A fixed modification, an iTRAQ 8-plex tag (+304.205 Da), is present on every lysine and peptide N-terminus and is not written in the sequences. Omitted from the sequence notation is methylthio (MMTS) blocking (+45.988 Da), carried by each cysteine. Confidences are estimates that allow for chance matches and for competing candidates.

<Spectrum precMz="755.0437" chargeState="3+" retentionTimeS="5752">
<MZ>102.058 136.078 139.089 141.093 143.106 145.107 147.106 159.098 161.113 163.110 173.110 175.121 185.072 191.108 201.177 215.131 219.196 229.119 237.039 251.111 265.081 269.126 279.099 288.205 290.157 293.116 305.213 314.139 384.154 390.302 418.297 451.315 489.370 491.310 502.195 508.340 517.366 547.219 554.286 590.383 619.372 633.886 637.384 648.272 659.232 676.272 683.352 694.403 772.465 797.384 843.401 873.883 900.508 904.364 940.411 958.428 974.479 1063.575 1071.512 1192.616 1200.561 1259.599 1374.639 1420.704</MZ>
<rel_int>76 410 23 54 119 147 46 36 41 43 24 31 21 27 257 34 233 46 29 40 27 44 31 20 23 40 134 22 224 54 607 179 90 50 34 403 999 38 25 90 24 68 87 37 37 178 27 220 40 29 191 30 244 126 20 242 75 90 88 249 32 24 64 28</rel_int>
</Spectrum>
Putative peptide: LVPGNDYEIDCGEGK
Chance of being right: 99%
Alternative assignments: none in contention
Modified residues: only the fixed ones
Molecular formula: C83[13C]14H155N23[15N]2O32S2
Error: -1.3 ppm
Intensity explained: 68%
Cleavages seen: 11 of 14
Explained peaks: 136.078 immonium Y, 229.119 ID internal, 269.126 PGN internal, 279.099 DY internal, 293.116 YE internal, 305.213 tag ion, 384.154 PGND internal, 390.302 a1, 418.297 b1, 451.315 y1, 489.370 a2, 491.310 y2-NH3, 508.340 y2, 517.366 b2, 619.372 y3-H2O, 637.384 y3, 694.403 y4, 843.401 y5, 873.883 y13 2+, 900.508 b6, 940.411 y6-H2O, 958.428 y6, 1063.575 b7, 1071.512 y7, 1192.616 b8, 1200.561 y8

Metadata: Species listed for the study: Lupinus albus and Lupinus mutabilis. The study asks how sugar starvation and asparagine feeding change the proteome of lupin embryonic axes, with a focus on lipid breakdown, peroxisomes and autophagy. Embryonic axes of white lupin and Andean lupin were isolated from imbibed seeds and cultured for 96 h in the dark on Heller medium with or without 60 mM sucrose, each with or without 35 mM asparagine. Proteins were compared by multiplexed iTRAQ labelling in three independent experiments. Axes ground in liquid nitrogen, Tris buffer extraction, TCA/acetone precipitation, FASP digestion, iTRAQ 8plex labelling, pooled, high-pH reversed-phase fractionation (25 fractions), LC-MS/MS on Q Exactive. Sample conditions: material: embryonic axes; time: 96 h in vitro culture; medium: Heller medium. Protein cleavage by trypsin. Tandem mass spectra were obtained on Q Exactive.